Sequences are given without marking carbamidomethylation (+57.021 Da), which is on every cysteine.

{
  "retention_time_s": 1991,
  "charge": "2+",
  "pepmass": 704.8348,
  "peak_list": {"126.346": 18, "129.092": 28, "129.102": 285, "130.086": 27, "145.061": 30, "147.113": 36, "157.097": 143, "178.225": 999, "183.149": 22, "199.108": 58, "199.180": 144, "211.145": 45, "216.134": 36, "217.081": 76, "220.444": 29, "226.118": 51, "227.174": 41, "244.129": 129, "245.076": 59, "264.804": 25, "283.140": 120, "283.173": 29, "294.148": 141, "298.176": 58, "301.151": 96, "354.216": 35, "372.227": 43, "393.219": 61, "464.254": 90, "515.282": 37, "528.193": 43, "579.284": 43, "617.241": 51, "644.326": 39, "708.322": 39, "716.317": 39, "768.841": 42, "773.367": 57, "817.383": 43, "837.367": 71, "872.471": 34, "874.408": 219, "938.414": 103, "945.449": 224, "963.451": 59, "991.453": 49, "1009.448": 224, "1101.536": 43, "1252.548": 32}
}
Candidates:
* GVSGVATEEDAVM[Oxidation]K: 99%
Modified residues: oxidation on M13 | Elemental formula: C57H97N15O24S | Calculated monoisotopic mass: 1407.6552 Da | Error: -0.1 ppm | Share of listed intensity explained: 48% | Bond coverage: 12 of 13 | Cleavage: one end was not made by the enzyme
Identified fragments:
129.10 → a2
130.09 → y1-NH3
147.11 → y1
157.10 → b2
216.13 → a3
226.12 → b3-H2O
244.13 → b3
283.14 → b4-H2O
294.15 → y2
301.15 → b4
393.22 → y3
464.25 → y4
515.28 → y5-CH4SO
579.28 → y5
644.33 → y6-CH4SO
708.32 → y6
773.37 → y7-CH4SO
837.37 → y7
938.41 → y8
945.45 → y9-CH4SO
991.45 → y9-H2O
1009.45 → y9
1101.54 → y11-CH4SO

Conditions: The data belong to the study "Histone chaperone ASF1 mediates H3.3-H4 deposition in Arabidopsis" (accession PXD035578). The sample derives from Arabidopsis thaliana. Recorded for this sample: strain: Col-0; method: IP-MS, 140 min gradient, Orbitrap. Enzyme: trypsin. Fragmentation type: HCD.